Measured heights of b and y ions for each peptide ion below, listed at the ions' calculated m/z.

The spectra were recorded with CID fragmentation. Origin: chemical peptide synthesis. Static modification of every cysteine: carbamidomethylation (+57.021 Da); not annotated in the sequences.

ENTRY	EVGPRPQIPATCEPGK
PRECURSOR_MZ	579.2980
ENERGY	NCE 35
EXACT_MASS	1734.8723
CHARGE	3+
M/Z | I | ion
:--- | :--- | :---
204.134 | 0.01 | y2
229.118 | 0.01 | b2
270.150 | 0.01 | b5++
286.140 | 0.01 | b3
301.187 | 0.01 | y3
318.677 | 0.01 | b6++
346.158 | 0.01 | y6++
381.676 | 0.01 | y7++
382.706 | 0.01 | b7++
383.193 | 0.01 | b4
430.203 | 1.00 | y8++
430.230 | 1.00 | y4
439.248 | 0.11 | b8++
486.745 | 0.04 | y9++
487.775 | 0.01 | b9++
523.293 | 0.02 | b10++
539.294 | 0.01 | b5
573.817 | 0.02 | b11++
590.260 | 0.03 | y5
599.300 | 0.02 | y11++
636.346 | 0.01 | b6
653.832 | 0.01 | b12++
677.351 | 0.01 | y12++
691.308 | 0.06 | y6
718.354 | 0.01 | b13++
725.877 | 0.04 | y13++
754.388 | 0.28 | y14++
762.345 | 0.06 | y7
764.405 | 0.02 | b7
766.880 | 0.01 | b14++
795.391 | 0.01 | b15++
803.922 | 0.01 | y15++
859.398 | 0.88 | y8
877.489 | 0.11 | b8
972.482 | 0.01 | y9
974.542 | 0.01 | b9
1045.579 | 0.01 | b10
1100.541 | 0.01 | y10
1197.593 | 0.01 | y11
END

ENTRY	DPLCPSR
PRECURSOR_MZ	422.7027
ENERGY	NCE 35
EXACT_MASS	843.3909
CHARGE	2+
M/Z | I | ion
:--- | :--- | :---
175.119 | 0.02 | y1
213.087 | 0.10 | b2
260.121 | 0.01 | y4++
262.151 | 0.01 | y2
316.663 | 0.23 | y5++
326.171 | 0.39 | b3
359.204 | 1.00 | y3
365.189 | 0.26 | y6++
486.202 | 0.51 | b4
519.234 | 0.93 | y4
583.254 | 0.01 | b5
632.318 | 0.31 | y5
670.286 | 0.01 | b6
729.371 | 0.01 | y6
END

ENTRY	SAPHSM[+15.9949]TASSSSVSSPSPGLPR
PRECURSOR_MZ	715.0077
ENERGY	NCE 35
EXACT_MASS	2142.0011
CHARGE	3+
M/Z | I | ion
:--- | :--- | :---
256.129 | 0.01 | b3
270.169 | 0.02 | y5++
272.172 | 0.12 | y2
313.685 | 0.01 | y6++
314.131 | 0.01 | b6++
362.211 | 0.08 | y7++
385.256 | 0.01 | y3
393.188 | 0.01 | b4
400.174 | 0.01 | b8++
405.727 | 0.03 | y8++
442.277 | 0.02 | y4
443.690 | 0.01 | b9++
449.243 | 0.01 | y9++
480.220 | 0.01 | b5
487.206 | 0.01 | b10++
498.777 | 0.02 | y10++
530.722 | 0.01 | b11++
539.330 | 0.19 | y5
542.293 | 0.02 | y11++
574.238 | 0.05 | b12++
623.772 | 0.16 | b13++
626.362 | 0.06 | y6
627.255 | 0.02 | b6
629.325 | 0.01 | y13++
667.288 | 0.23 | b14++
708.360 | 0.01 | y15++
723.415 | 1.00 | y7
728.303 | 0.01 | b7
759.330 | 0.03 | b16++
799.340 | 0.02 | b8
810.447 | 0.23 | y8
832.401 | 0.01 | y17++
851.373 | 0.01 | b18++
875.917 | 0.01 | y18++
879.884 | 0.03 | b19++
886.372 | 0.01 | b9
897.479 | 0.49 | y9
973.404 | 0.02 | b10
992.973 | 0.01 | y20++
996.547 | 0.03 | y10
1028.492 | 0.01 | y21++
1060.436 | 0.01 | b11
1083.579 | 0.01 | y11
1147.468 | 0.02 | b12
1170.611 | 0.01 | y12
1246.537 | 0.03 | b13
1257.643 | 0.01 | y13
1333.569 | 0.01 | b14
1344.675 | 0.01 | y14
1415.713 | 0.01 | y15
1420.601 | 0.03 | b15
1604.686 | 0.01 | b17
END

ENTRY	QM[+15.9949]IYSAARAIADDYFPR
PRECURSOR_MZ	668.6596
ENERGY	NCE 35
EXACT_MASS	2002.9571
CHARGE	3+
M/Z | I | ion
:--- | :--- | :---
272.172 | 0.27 | y2
276.101 | 0.06 | b2
291.655 | 0.02 | y4++
349.169 | 0.06 | y5++
389.185 | 0.06 | b3
419.240 | 0.18 | y3
442.201 | 0.14 | y7++
469.232 | 0.03 | b8++
534.261 | 0.15 | y9++
552.249 | 0.45 | b4
561.292 | 0.19 | b10++
582.303 | 0.73 | y4
612.312 | 0.61 | y10++
639.281 | 0.11 | b5
647.831 | 0.64 | y11++
654.324 | 0.34 | b12++
683.349 | 0.50 | y12++
697.330 | 0.39 | y5
711.838 | 0.07 | b13++
726.865 | 1.00 | y13++
781.355 | 0.09 | b7
793.369 | 0.06 | b14++
808.397 | 0.99 | y14++
812.357 | 0.52 | y6
864.939 | 0.61 | y15++
866.904 | 0.29 | b15++
883.394 | 0.70 | y7
915.430 | 0.13 | b16++
938.457 | 0.19 | y16++
996.479 | 0.10 | y8
1008.493 | 0.02 | b9
1067.516 | 0.05 | y9
1121.577 | 0.01 | b10
1192.614 | 0.01 | b11
1223.617 | 0.01 | y10
1294.654 | 0.01 | y11
1307.641 | 0.02 | b12
1365.691 | 0.01 | y12
END

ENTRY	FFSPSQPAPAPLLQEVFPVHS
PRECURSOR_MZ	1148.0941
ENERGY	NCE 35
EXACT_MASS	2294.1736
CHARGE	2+
M/Z | I | ion
:--- | :--- | :---
342.177 | 0.01 | y3
382.176 | 0.01 | b3
439.230 | 0.12 | y4
479.229 | 0.01 | b4
566.261 | 0.01 | b5
586.298 | 0.10 | y5
685.367 | 0.02 | y6
694.320 | 0.12 | b6
717.393 | 0.01 | y13++
752.912 | 0.01 | y14++
791.372 | 0.01 | b7
814.409 | 0.04 | y7
862.409 | 0.14 | b8
865.467 | 0.05 | y16++
908.983 | 0.01 | y17++
942.468 | 0.05 | y8
959.462 | 0.02 | b9
1030.499 | 0.13 | b10
1055.552 | 0.08 | y9
1074.560 | 0.01 | y20++
1127.552 | 0.01 | b11
1168.636 | 0.01 | y10
1240.636 | 0.05 | b12
1265.689 | 0.32 | y11
1336.726 | 0.03 | y12
1353.720 | 0.04 | b13
1433.779 | 0.60 | y13
1481.779 | 0.03 | b14
1504.816 | 0.05 | y14
1601.869 | 1.00 | y15
1610.821 | 0.02 | b15
1709.890 | 0.09 | b16
1729.927 | 0.01 | y16
1816.959 | 0.02 | y17
1856.958 | 0.15 | b17
1914.012 | 0.01 | y18
1954.011 | 0.01 | b18
END

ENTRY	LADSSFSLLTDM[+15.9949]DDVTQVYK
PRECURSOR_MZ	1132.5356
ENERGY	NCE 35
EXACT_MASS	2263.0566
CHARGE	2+
M/Z | I | ion
:--- | :--- | :---
387.187 | 0.01 | b4
409.245 | 0.08 | y3
474.219 | 0.01 | b5
537.303 | 0.09 | y4
615.271 | 0.02 | y10++
621.288 | 0.07 | b6
638.351 | 0.29 | y5
665.795 | 0.01 | y11++
708.320 | 0.03 | b7
722.337 | 0.01 | y12++
737.419 | 0.06 | y6
778.879 | 0.03 | y13++
821.404 | 0.13 | b8
822.395 | 0.07 | y14++
852.446 | 0.11 | y7
895.930 | 0.03 | y15++
934.488 | 0.26 | b9
939.445 | 0.02 | y16++
967.473 | 0.15 | y8
1035.536 | 0.09 | b10
1040.475 | 0.04 | y18++
1075.994 | 0.02 | y19++
1114.509 | 0.47 | y9
1150.563 | 0.06 | b11
1229.535 | 0.50 | y10
1297.598 | 0.02 | b12
1330.583 | 1.00 | y11
1412.625 | 0.04 | b13
1443.667 | 0.59 | y12
1527.652 | 0.04 | b14
1556.751 | 0.23 | y13
1626.720 | 0.13 | b15
1643.783 | 0.20 | y14
1727.768 | 0.04 | b16
1790.852 | 0.03 | y15
1855.827 | 0.06 | b17
1877.884 | 0.02 | y16
1954.895 | 0.10 | b18
END

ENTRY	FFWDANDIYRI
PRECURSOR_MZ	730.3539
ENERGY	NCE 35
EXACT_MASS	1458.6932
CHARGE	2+
M/Z | I | ion
:--- | :--- | :---
288.203 | 0.15 | y2
295.144 | 0.17 | b2
340.192 | 0.01 | y5++
397.214 | 0.01 | y6++
451.266 | 0.31 | y3
481.223 | 0.10 | b3
490.246 | 0.01 | y8++
564.350 | 0.12 | y4
583.285 | 0.52 | y9++
596.250 | 0.11 | b4
664.807 | 1.00 | b10++
667.287 | 0.11 | b5
679.377 | 0.12 | y5
781.330 | 0.04 | b6
793.420 | 0.23 | y6
864.457 | 0.21 | y7
896.357 | 0.06 | b7
979.484 | 0.35 | y8
1009.441 | 0.08 | b8
1165.564 | 0.50 | y9
1172.505 | 0.09 | b9
1312.632 | 0.01 | y10
1328.606 | 0.01 | b10
END

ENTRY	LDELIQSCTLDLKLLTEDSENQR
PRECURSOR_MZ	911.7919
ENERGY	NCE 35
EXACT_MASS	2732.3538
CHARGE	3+
M/Z | I | ion
:--- | :--- | :---
303.178 | 0.01 | y2
317.151 | 0.01 | y5++
358.161 | 0.08 | b3
417.220 | 0.02 | y3
439.186 | 0.01 | y7++
471.245 | 0.13 | b4
489.710 | 0.01 | y8++
546.252 | 0.03 | y9++
546.263 | 0.03 | y4
584.329 | 0.11 | b5
602.794 | 0.02 | y10++
633.295 | 0.07 | y5
666.841 | 0.08 | y11++
712.388 | 0.06 | b6
723.383 | 0.08 | y12++
748.322 | 0.09 | y6
765.398 | 0.03 | b13++
780.897 | 0.07 | y13++
799.420 | 0.05 | b7
821.940 | 0.09 | b14++
837.439 | 0.03 | y14++
877.365 | 0.10 | y7
878.482 | 0.13 | b15++
887.963 | 0.07 | y15++
929.006 | 0.02 | b16++
959.450 | 0.04 | b8
967.978 | 0.20 | y16++
978.412 | 0.28 | y8
993.527 | 0.03 | b17++
1011.494 | 0.64 | y17++
1051.040 | 0.05 | b18++
1060.498 | 0.02 | b9
1075.523 | 1.00 | y18++
1091.496 | 0.08 | y9
1094.556 | 0.03 | b19++
1132.065 | 0.63 | y19++
1159.078 | 0.03 | b20++
1173.582 | 0.04 | b10
1188.607 | 0.17 | y20++
1204.580 | 0.05 | y10
1216.099 | 0.01 | b21++
1253.129 | 0.07 | y21++
1280.128 | 0.03 | b22++
1288.609 | 0.04 | b11
1310.642 | 0.03 | y22++
1332.675 | 0.01 | y11
1401.693 | 0.05 | b12
1445.759 | 0.02 | y12
1529.788 | 0.01 | b13
1560.786 | 0.01 | y13
1642.872 | 0.01 | b14
1755.956 | 0.01 | b15
1857.004 | 0.01 | b16
END

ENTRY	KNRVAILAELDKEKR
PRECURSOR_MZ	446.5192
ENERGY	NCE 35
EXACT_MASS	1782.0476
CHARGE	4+
M/Z | I | ion
:--- | :--- | :---
144.757 | 0.01 | y3+++
175.119 | 0.14 | y1
187.455 | 0.01 | y4+++
200.127 | 0.01 | b3++
216.632 | 0.01 | y3++
228.150 | 0.01 | b6+++
243.145 | 0.01 | b2
263.492 | 0.01 | y6+++
265.845 | 0.01 | b7+++
280.679 | 0.27 | y4++
285.180 | 0.02 | b5++
303.214 | 0.25 | y2
306.507 | 0.01 | y7+++
330.186 | 0.02 | y8+++
338.193 | 0.04 | y5++
341.722 | 0.07 | b6++
367.880 | 0.08 | y9+++
370.233 | 0.02 | b10+++
394.735 | 0.44 | y6++
398.264 | 0.03 | b7++
399.246 | 0.03 | b3
405.575 | 0.04 | y10+++
429.254 | 0.06 | y11+++
432.257 | 0.26 | y3
433.782 | 0.17 | b8++
451.273 | 0.01 | b12+++
459.256 | 0.09 | y7++
462.277 | 0.01 | y12+++
494.775 | 0.53 | y8++
498.303 | 0.13 | b9++
498.315 | 0.13 | b4
514.310 | 0.04 | y13+++
536.986 | 0.11 | b14+++
551.317 | 0.47 | y9++
552.325 | 1.00 | y14+++
554.846 | 0.06 | b10++
560.352 | 0.06 | y4
569.352 | 0.03 | b5
607.859 | 0.23 | y10++
612.359 | 0.25 | b11++
643.377 | 0.07 | y11++
675.378 | 0.06 | y5
676.406 | 0.06 | b12++
682.436 | 0.04 | b6
740.928 | 0.05 | b13++
788.462 | 0.02 | y6
795.520 | 0.01 | b7
866.557 | 0.01 | b8
917.505 | 0.01 | y7
988.542 | 0.01 | y8
995.600 | 0.01 | b9
1108.684 | 0.01 | b10
END

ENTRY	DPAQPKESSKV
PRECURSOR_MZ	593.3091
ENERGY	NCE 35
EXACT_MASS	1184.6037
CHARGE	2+
M/Z | I | ion
:--- | :--- | :---
213.087 | 0.06 | b2
246.181 | 0.24 | y2
275.148 | 0.01 | y5++
284.124 | 0.02 | b3
319.169 | 0.01 | b6++
333.213 | 0.03 | y3
339.195 | 0.01 | y6++
412.183 | 0.05 | b4
427.206 | 0.02 | b8++
470.722 | 0.08 | b9++
487.269 | 0.09 | y9++
509.235 | 0.05 | b5
534.770 | 0.73 | b10++
535.796 | 1.00 | y10++
549.288 | 0.08 | y5
637.330 | 0.03 | b6
677.383 | 0.02 | y6
766.373 | 0.03 | b7
774.436 | 0.03 | y7
853.405 | 0.04 | b8
940.437 | 0.68 | b9
973.531 | 0.02 | y9
1068.532 | 0.06 | b10
1070.584 | 0.01 | y10
END

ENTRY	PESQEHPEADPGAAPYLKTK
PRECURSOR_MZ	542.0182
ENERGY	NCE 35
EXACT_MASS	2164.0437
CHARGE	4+
M/Z | I | ion
:--- | :--- | :---
188.631 | 0.01 | y3++
218.139 | 0.01 | y5+++
227.103 | 0.06 | b2
245.173 | 0.01 | y4++
248.160 | 0.02 | y2
274.169 | 0.01 | y7+++
297.848 | 0.01 | y8+++
314.135 | 0.01 | b3
326.705 | 0.01 | y5++
349.206 | 0.01 | y10+++
354.651 | 0.03 | b6++
375.231 | 0.86 | y6++
376.255 | 0.09 | y3
403.177 | 0.01 | b7++
410.750 | 0.17 | y7++
411.228 | 0.17 | y12+++
442.193 | 0.01 | b4
446.269 | 0.02 | y8++
454.242 | 0.01 | y13+++
467.699 | 0.02 | b8++
486.593 | 0.20 | y14+++
489.340 | 0.08 | y4
503.217 | 0.02 | b9++
523.306 | 0.55 | y10++
532.279 | 0.01 | y15+++
560.731 | 0.33 | b10++
571.236 | 0.02 | b5
575.293 | 0.01 | y16+++
609.257 | 0.01 | b11++
617.979 | 0.01 | y17+++
637.768 | 0.36 | b12++
652.403 | 0.12 | y5
673.286 | 1.00 | b13++
673.653 | 1.00 | b19+++
680.859 | 0.01 | y13++
690.004 | 0.07 | y19+++
708.805 | 0.29 | b14++
729.385 | 0.06 | y14++
749.456 | 0.72 | y6
757.331 | 0.01 | b15++
797.915 | 0.01 | y15++
805.348 | 0.01 | b7
820.493 | 0.04 | y7
838.863 | 0.01 | b16++
862.436 | 0.01 | y16++
891.530 | 0.01 | y8
895.405 | 0.03 | b17++
934.390 | 0.01 | b8
948.551 | 0.01 | y9
1005.427 | 0.03 | b9
1034.503 | 0.01 | y19++
1045.604 | 0.01 | y10
1120.454 | 0.06 | b10
1160.631 | 0.01 | y11
1217.507 | 0.01 | b11
1231.668 | 0.01 | y12
1274.528 | 0.01 | b12
1345.566 | 0.01 | b13
END

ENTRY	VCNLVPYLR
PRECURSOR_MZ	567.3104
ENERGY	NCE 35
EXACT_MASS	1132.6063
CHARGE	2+
M/Z | I | ion
:--- | :--- | :---
175.119 | 0.01 | y1
260.106 | 0.15 | b2
274.663 | 0.01 | y4++
288.203 | 0.01 | y2
324.197 | 0.01 | y5++
374.149 | 0.07 | b3
380.739 | 0.01 | y6++
451.266 | 0.01 | y3
487.233 | 0.31 | b4
517.776 | 0.07 | y8++
548.319 | 1.00 | y4
586.302 | 0.46 | b5
647.388 | 0.42 | y5
683.354 | 0.01 | b6
760.472 | 0.10 | y6
846.418 | 0.01 | b7
874.515 | 0.41 | y7
959.502 | 0.02 | b8
1034.545 | 0.01 | y8
END

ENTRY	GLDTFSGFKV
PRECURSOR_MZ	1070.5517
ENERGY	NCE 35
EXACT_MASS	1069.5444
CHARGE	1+
M/Z | I | ion
:--- | :--- | :---
387.187 | 0.04 | b4
393.250 | 0.06 | y3
450.271 | 0.17 | y4
534.256 | 0.08 | b5
537.303 | 0.33 | y5
621.288 | 0.06 | b6
678.309 | 0.18 | b7
684.372 | 0.19 | y6
785.419 | 1.00 | y7
825.378 | 0.60 | b8
900.446 | 0.23 | y8
953.473 | 0.31 | b9
1013.530 | 0.02 | y9
END